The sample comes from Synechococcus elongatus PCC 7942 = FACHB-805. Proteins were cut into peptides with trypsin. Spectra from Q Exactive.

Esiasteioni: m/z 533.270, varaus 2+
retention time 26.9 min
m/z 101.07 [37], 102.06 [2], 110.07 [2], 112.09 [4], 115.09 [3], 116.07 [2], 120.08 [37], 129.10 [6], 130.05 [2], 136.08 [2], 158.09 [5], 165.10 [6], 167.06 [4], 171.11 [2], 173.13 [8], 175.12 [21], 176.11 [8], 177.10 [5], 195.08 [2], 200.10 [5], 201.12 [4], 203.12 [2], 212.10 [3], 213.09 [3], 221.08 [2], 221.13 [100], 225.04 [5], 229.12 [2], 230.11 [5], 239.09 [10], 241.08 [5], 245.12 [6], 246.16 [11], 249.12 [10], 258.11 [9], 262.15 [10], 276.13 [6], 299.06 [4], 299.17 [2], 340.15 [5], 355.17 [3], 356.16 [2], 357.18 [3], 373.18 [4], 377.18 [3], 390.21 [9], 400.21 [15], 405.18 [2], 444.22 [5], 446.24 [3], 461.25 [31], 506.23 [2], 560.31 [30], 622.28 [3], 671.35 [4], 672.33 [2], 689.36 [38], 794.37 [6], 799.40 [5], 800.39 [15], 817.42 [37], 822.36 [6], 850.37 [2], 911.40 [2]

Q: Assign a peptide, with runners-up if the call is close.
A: TFQEVAQSR - 99%

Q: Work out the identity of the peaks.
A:
175.12	y1
262.15	y2
390.21	y3
461.25	y4
560.31	y5
689.36	y6
817.42	y7
249.12	b2
377.18	b3
506.23	b4
158.09	y1-17
245.12	y2-17
373.18	y3-17
444.22	y4-17
671.35	y6-18
672.33	y6-17
799.40	y7-18
800.39	y7-17
400.21	y7-18^2+
221.13	a2
171.11	int. VA
200.10	int. AQ
201.12	int. EV-28
229.12	int. EV
230.11	int. QE-28
258.11	int. QE
276.13	int. FQ
299.17	int. VAQ
357.18	int. QEV
405.18	int. FQE
101.07	imm Q
102.06	imm E
112.09	imm R-17
120.08	imm F